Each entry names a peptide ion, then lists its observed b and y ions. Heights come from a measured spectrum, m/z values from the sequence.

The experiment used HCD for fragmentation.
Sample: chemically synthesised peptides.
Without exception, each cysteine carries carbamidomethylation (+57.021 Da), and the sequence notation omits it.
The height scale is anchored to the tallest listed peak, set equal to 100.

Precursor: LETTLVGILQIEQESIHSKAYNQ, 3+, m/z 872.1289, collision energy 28
147.08 15 y1
243.13 100 b2
261.12 38 y2
344.18 26 b3
424.18 18 y3
445.23 27 b4
495.22 12 y4
558.31 22 b5
623.31 9 y5
652.82 4 y11²⁺
657.38 8 b6
710.35 38 y6
714.40 6 b7
717.34 9 y12²⁺
773.88 13 y13²⁺
837.91 22 y14²⁺
847.41 49 y7
894.45 48 y15²⁺
950.99 14 y16²⁺
960.49 12 y8
979.50 88 y17²⁺
1029.04 48 y18²⁺
1047.52 23 y9
1085.58 15 y19²⁺
1136.10 6 y20²⁺
1176.56 15 y10
1186.63 14 y21²⁺
1304.62 15 y11
1433.67 33 y12
1546.75 18 y13
1674.81 9 y14
1787.89 6 y15

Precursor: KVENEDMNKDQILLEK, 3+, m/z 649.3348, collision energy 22
147.11 22 y1
228.17 8 b2
276.16 15 y2
357.21 5 b3
389.24 15 y3
429.75 4 y7²⁺
471.26 3 b4
493.80 9 y8²⁺
502.32 8 y4
544.76 4 b9²⁺
550.82 9 y9²⁺
600.30 8 b5
602.27 18 b10²⁺
615.41 9 y5
616.34 67 y10²⁺
666.30 10 b11²⁺
673.85 15 y11²⁺
715.33 38 b6
722.84 15 b12²⁺
738.37 2 y12²⁺
743.47 15 y6
779.38 23 b13²⁺
795.40 18 y13²⁺
835.92 18 b14²⁺
846.37 10 b7
858.49 32 y7
859.92 62 y14²⁺
900.45 21 b15²⁺
909.45 100 y15²⁺
960.41 9 b8
986.59 3 y8

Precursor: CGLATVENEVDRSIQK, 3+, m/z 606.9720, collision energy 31
147.11 34 y1
218.06 67 b2
275.17 4 y2
331.14 66 b3
544.79 19 y9²⁺
609.31 30 y10²⁺
658.84 26 y11²⁺
709.37 76 y12²⁺
744.89 100 y13²⁺
746.42 35 y6
801.43 36 y14²⁺
829.94 28 y15²⁺
1088.57 15 y9
1217.61 8 y10

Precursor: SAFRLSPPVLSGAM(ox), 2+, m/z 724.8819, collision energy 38
159.08 3 b2
166.05 100 y1
237.09 29 y2
294.11 13 y3
306.14 1 b3
380.21 11 b7²⁺
381.14 15 y4
428.74 15 b8²⁺
462.25 11 b4
478.27 4 b9²⁺
494.23 4 y5
534.81 1 b10²⁺
575.33 3 b5
578.33 1 b11²⁺
606.84 1 b12²⁺
662.36 19 b6
690.35 1 y7
759.41 1 b7
787.40 5 y8
856.47 1 b8
955.54 20 b9
1068.62 8 b10
1155.65 4 b11
1212.67 4 b12
1283.71 3 b13

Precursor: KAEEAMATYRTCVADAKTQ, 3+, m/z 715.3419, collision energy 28
147.08 100 y1
200.14 19 b2
248.12 67 y2
329.18 7 b3
376.22 8 y3
447.26 27 y4
633.32 13 y6
656.82 6 y11²⁺
707.34 35 y12²⁺
731.34 8 b7
742.86 19 y13²⁺
791.87 7 b14²⁺
808.38 71 y14²⁺
843.90 20 y15²⁺
849.38 55 b15²⁺
884.90 30 b16²⁺
908.42 17 y16²⁺
948.95 60 b17²⁺
972.94 30 y17²⁺
999.47 21 b18²⁺
1008.46 48 y18²⁺

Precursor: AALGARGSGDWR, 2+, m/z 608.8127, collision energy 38
143.08 3 b2
175.12 12 y1
256.17 1 b3
313.19 2 b4
361.20 100 y2
384.22 1 b5
417.20 1 y7²⁺
476.23 1 y3
481.23 1 y9²⁺
533.25 1 y4
537.78 1 y10²⁺
540.33 3 b6
597.35 1 b7
620.28 1 y5
677.30 4 y6
684.38 1 b8
741.40 1 b9
856.43 59 b10
1042.51 1 b11

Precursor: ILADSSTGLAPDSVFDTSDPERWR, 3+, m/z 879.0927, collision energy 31
175.12 10 y1
227.18 95 b2
259.15 2 y3²⁺
298.21 16 b3
361.20 5 y2
372.20 23 y5²⁺
413.24 11 b4
500.27 6 b5
517.30 7 y3
523.75 14 y8²⁺
581.27 3 y9²⁺
587.30 8 b6
654.80 3 y10²⁺
743.39 100 y5
747.85 54 y12²⁺
805.37 4 y13²⁺
853.89 59 y14²⁺
858.42 4 y6
889.41 53 y15²⁺
929.49 2 b10
945.95 17 y16²⁺
974.46 55 y17²⁺
1024.99 42 y18²⁺
1046.50 19 y8
1068.50 24 y19²⁺
1112.02 34 y20²⁺
1161.53 4 y9
1169.53 25 y21²⁺
1205.05 50 y22²⁺
1261.59 5 y23²⁺
1494.70 2 y12
1706.78 2 y14

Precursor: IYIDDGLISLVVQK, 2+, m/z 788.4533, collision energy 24
147.11 7 y1
275.17 15 y2
277.15 100 b2
374.24 26 y3
390.24 12 b3
473.31 17 y4
505.27 9 b4
586.39 10 y5
620.29 10 b5
650.38 16 y12²⁺
673.42 52 y6
677.31 14 b6
731.91 13 y13²⁺
786.51 50 y7
790.40 19 b7
899.59 10 y8
903.48 9 b8
956.61 28 y9
990.51 3 b9
1071.64 24 y10
1103.60 2 b10
1186.67 81 y11
1202.67 6 b11
1299.75 85 y12
1301.74 2 b12
1429.79 1 b13
1462.82 6 y13

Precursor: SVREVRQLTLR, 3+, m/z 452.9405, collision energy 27
175.12 15 y1
187.11 3 b2
288.20 4 y2
343.21 4 b3
364.21 12 b6²⁺
389.25 9 y3
393.75 1 y6²⁺
428.24 4 b7²⁺
443.29 100 y7²⁺
472.25 35 b4
484.79 3 b8²⁺
502.33 8 y4
507.81 9 y8²⁺
535.31 13 b9²⁺
571.32 3 b5
591.85 19 b10²⁺
630.39 9 y5
727.42 1 b6

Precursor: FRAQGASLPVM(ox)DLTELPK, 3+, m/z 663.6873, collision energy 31
147.11 9 y1
244.17 38 y2
357.25 11 y3
359.69 4 b7²⁺
416.23 1 b8²⁺
464.75 4 b9²⁺
481.75 2 y8²⁺
486.29 5 y4
503.27 2 b4
531.28 2 y9²⁺
560.29 2 b5
579.81 66 y10²⁺
587.34 13 y5
631.33 11 b6
636.35 5 y11²⁺
645.32 1 b12²⁺
718.36 54 b7
815.45 19 y7
831.45 100 b8
962.49 36 y8
1027.57 6 b10
1061.55 12 y9
1158.61 24 y10

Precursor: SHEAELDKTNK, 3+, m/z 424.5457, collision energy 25
147.11 27 y1
225.10 100 b2
245.65 23 y4²⁺
261.16 7 y2
277.61 9 b5²⁺
303.17 11 y5²⁺
334.16 4 b6²⁺
354.14 28 b3
359.71 40 y6²⁺
362.20 30 y3
425.18 81 b4
459.75 34 y8²⁺
490.30 23 y4
506.24 6 b9²⁺
524.27 90 y9²⁺
554.22 95 b5
563.26 13 b10²⁺
592.80 14 y10²⁺
605.33 43 y5
667.30 18 b6
718.41 14 y6
782.33 15 b7
847.45 6 y7

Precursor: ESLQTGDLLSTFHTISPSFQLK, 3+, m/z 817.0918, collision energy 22
147.11 1 y1
217.08 5 b2
330.17 3 b3
458.22 6 b4
559.27 3 b5
579.32 2 y10²⁺
652.85 1 y11²⁺
703.38 5 y12²⁺
719.41 4 y6
746.89 21 y13²⁺
803.44 14 y14²⁺
806.44 7 y7
822.42 1 b15²⁺
859.98 10 y15²⁺
917.49 13 y16²⁺
919.52 3 y8
946.00 70 y17²⁺
957.49 1 b9
996.53 100 y18²⁺
1020.57 2 y9
1060.55 31 y19²⁺
1117.10 8 y20²⁺
1160.61 2 y21²⁺

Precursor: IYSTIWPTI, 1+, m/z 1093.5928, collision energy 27
233.15 8 y2
277.15 7 b2
330.20 42 y3
465.23 20 b4
516.28 100 y4
578.32 11 b5
764.40 30 b6
861.45 12 b7